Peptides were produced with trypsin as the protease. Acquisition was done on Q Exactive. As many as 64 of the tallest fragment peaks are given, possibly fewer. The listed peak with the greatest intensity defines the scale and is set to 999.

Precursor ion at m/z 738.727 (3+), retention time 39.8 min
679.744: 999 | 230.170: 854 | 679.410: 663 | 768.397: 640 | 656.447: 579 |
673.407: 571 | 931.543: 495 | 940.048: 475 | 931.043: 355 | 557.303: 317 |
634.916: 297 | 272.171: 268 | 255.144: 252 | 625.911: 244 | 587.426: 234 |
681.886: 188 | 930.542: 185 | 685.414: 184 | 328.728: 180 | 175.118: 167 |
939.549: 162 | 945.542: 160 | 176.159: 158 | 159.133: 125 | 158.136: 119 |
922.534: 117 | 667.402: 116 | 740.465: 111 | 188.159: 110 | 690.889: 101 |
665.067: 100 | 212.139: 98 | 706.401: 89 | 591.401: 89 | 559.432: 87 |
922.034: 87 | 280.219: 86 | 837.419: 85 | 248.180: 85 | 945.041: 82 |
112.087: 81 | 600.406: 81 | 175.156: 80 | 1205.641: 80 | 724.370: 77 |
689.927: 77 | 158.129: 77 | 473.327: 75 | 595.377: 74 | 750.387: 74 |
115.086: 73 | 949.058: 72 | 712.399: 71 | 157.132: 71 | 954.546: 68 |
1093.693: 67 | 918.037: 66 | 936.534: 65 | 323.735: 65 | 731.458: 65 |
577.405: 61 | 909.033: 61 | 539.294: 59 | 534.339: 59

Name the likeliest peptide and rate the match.
[+229.1629]-K[+229.1629]S[+79.9663]PAK[+229.1629]S[+79.9663]PNPSTPR [fairly confident] or [+229.1629]-K[+229.1629]S[+79.9663]PAK[+229.1629]SPNPST[+79.9663]PR [doubtful]
Same sequence; the site is what is uncertain.

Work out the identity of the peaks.
112.09 → immonium R-NH3
175.12 → y1
230.17 → tag ion
255.14 → y2-NH3
272.17 → y2
328.73 → b2-H3PO4 2+
539.29 → y5-H2O
557.30 → y5
559.43 → a1
587.43 → b1
591.40 → b5-H3PO4 2+
656.45 → b2-H3PO4
681.89 → y11-H3PO4 2+
750.39 → y7-H2O
768.40 → y7
837.42 → y8-H3PO4

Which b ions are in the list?
b1.

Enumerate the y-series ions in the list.
y1, y2, y5 and y7.

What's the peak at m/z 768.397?
The ion y7 gives the peak at m/z 768.397; it corresponds to the last 7 residues (PNPSTPR), charge 1+.